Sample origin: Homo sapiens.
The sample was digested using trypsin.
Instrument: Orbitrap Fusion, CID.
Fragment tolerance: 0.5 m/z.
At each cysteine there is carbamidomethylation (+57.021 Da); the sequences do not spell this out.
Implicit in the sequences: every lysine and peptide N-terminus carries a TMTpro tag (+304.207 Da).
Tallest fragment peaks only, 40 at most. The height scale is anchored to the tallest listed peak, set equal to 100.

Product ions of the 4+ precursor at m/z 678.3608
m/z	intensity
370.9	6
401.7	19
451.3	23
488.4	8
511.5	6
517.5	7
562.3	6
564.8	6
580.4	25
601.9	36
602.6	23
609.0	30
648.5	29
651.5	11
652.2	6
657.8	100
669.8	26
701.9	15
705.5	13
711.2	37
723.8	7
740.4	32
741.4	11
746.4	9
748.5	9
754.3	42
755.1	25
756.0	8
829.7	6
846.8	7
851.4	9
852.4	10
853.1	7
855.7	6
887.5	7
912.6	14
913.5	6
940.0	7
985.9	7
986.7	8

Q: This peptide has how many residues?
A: Its length is 15 residues.

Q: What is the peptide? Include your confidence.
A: {"IHSGAKPYSCNFCEK": "almost certain, 99%"}

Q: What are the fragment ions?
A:
y3^2	370.9
y1	451.3
b8^3	488.4
y2-H2O	562.3
y2	580.4
b6^2	601.9
b11^3	609.0
b12^3	657.8
b13^3	711.2
y3	740.4
y3 iso1	741.4
b14^3	754.3
b10^2	855.7
y4	887.5
b11^2	912.6

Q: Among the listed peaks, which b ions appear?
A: b6, b8, b10, b11, b12, b13 and b14.

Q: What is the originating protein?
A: Zinc finger protein 384 (ZNF384, Q8TF68), residues 277 to 291.

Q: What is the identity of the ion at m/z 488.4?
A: What appears at m/z 488.4 is b8^3, namely the first 8 residues (IHSGAKPY), charge 3+.

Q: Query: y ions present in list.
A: y1, y2, y3 and y4.